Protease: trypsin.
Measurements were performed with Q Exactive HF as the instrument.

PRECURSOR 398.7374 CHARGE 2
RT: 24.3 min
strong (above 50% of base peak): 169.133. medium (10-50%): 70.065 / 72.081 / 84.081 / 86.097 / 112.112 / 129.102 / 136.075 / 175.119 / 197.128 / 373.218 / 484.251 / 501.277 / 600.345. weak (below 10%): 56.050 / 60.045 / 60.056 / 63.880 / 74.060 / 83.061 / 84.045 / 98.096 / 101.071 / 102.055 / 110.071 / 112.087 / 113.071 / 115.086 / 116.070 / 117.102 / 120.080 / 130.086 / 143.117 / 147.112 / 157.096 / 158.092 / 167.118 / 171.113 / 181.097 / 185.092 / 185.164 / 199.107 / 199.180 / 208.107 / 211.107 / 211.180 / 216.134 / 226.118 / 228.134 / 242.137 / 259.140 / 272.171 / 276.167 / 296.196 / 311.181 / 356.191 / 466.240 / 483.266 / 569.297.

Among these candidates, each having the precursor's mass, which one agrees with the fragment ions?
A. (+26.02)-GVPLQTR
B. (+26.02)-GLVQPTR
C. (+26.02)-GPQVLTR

(+26.02)-GLVQPTR (B). Count of matched b and y ions: 3 for A, 8 for B and 4 for C.

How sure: probable
Assigned peaks: [(169.133, "a2"), (197.128, "b2"), (86.097, "imm L/I"), (373.218, "y3"), (72.081, "imm V"), (600.345, "y5"), (70.065, "imm P"), (175.119, "y1"), (501.277, "y4"), (484.251, "y4-NH3"), (356.191, "y3-NH3"), (84.045, "b1"), (483.266, "y4-H2O"), (56.050, "a1"), (101.071, "imm Q"), (228.134, "int VQ"), (74.060, "imm T"), (242.137, "y4-H2O²⁺"), (296.196, "b3"), (158.092, "y1-NH3"), (112.087, "imm R-NH3"), (199.107, "int PT"), (171.113, "int PT-CO"), (226.118, "int QP"), (276.167, "y2"), (259.140, "y2-NH3"), (181.097, "int PT-H2O")]